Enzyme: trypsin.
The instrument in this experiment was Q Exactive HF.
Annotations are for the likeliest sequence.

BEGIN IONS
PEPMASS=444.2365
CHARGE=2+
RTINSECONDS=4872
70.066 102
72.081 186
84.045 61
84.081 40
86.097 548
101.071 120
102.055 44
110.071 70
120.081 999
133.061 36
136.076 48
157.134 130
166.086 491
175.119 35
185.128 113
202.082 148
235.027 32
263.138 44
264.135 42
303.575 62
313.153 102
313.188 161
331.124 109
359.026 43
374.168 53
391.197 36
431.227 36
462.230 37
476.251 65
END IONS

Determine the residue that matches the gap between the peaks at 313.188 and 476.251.
A difference of 163.063 is observed; it matches tyrosine (Y), residue mass 163.063.

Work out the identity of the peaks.
166.086 = y1 +F, 313.153 = y2 +F, 185.128 = b2 +AL, 313.188 = b3 +Q, 476.251 = b4 +Y, 157.134 = a2, 263.138 = int. YV, 391.197 = int. QYV, 72.081 = imm(V), 84.045 = imm(Q-NH3), 86.097 = imm(L/I), 101.071 = imm(Q), 120.081 = imm(F), 136.076 = imm(Y)

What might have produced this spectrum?
ALQYVFF - good

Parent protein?
Peroxisomal bifunctional enzyme (EHHADH, A0AAA9SND8), residues 267 to 273.

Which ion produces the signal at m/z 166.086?
Ion y1 is the peak at m/z 166.086: the last residue (F), charge 1+.

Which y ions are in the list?
y1 and y2.

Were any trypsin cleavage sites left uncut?
None present.